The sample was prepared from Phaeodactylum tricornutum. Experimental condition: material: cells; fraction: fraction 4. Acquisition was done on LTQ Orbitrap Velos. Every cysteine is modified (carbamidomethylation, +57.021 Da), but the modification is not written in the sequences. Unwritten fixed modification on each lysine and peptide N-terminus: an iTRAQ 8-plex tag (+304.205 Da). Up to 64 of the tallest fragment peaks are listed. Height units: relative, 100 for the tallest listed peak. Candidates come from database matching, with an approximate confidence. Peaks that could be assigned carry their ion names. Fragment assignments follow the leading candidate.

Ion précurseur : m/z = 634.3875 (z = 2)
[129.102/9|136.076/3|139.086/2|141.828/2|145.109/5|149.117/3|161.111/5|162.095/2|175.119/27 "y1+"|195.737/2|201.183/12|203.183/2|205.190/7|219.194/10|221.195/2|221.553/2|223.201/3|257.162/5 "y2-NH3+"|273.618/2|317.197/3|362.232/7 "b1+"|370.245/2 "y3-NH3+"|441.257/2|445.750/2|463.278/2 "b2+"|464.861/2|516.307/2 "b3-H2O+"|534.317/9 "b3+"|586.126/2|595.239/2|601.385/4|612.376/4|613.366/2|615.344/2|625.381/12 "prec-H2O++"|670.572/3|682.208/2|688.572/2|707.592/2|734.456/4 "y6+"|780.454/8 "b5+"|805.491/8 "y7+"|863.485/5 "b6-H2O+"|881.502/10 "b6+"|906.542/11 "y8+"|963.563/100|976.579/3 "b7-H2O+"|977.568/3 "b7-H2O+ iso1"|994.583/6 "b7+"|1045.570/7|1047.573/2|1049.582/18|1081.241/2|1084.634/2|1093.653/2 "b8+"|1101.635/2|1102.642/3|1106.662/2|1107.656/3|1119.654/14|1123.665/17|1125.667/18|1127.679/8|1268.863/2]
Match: GTAVFTIVR
Match probability: 99%
Molecular formula: C51[13C]7H98N15[15N]O15 | Precursor error: +0.1 ppm | Bonds covered: 7 of 8 | Residues whose order the peaks leave open: V4-F5